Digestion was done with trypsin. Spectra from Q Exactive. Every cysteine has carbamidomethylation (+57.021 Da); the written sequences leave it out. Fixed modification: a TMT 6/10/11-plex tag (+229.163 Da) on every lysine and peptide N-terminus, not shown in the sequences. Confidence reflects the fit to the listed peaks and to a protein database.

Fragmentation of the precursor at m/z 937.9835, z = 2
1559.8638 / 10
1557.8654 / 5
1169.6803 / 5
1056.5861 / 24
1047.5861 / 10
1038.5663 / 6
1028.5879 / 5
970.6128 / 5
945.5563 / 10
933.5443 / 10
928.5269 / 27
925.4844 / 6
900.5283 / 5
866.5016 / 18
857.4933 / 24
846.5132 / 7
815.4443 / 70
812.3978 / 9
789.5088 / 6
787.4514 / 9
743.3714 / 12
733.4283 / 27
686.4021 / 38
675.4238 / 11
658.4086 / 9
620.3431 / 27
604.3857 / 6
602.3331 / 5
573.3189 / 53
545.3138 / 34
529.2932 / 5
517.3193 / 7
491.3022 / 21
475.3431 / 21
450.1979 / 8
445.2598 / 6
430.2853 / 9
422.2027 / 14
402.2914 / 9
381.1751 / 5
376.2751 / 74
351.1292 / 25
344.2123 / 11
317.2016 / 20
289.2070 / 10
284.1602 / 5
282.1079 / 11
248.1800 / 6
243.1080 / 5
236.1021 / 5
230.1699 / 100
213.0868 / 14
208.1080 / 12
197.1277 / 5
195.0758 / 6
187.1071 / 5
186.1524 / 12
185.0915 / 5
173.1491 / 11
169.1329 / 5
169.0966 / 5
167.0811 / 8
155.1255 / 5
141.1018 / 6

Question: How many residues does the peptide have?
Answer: A total of 12 residues.

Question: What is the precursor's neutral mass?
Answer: 1873.952 Da, which is the difference m/z − 1.00728 multiplied by 2.

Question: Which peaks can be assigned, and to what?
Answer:
376.2751 y1
475.3431 y2
604.3857 y3
675.4238 y4
317.2016 b1
430.2853 b2
545.3138 b3
970.6128 y7-98
743.3714 b5-64
289.2070 a1
402.2914 a2
517.3193 a3
230.1699 cleaved tag

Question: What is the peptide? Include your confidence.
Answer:
  SLDM[Oxidation]DS[Phospho]IIAEVK: confident

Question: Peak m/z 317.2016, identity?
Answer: What appears at m/z 317.2016 is b1, namely the first residue (S), charge 1+.

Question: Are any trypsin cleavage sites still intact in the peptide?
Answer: The peptide contains none.

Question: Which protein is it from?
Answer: Keratin, type II cytoskeletal 8 (KRT8, P05787), residues 253 to 264.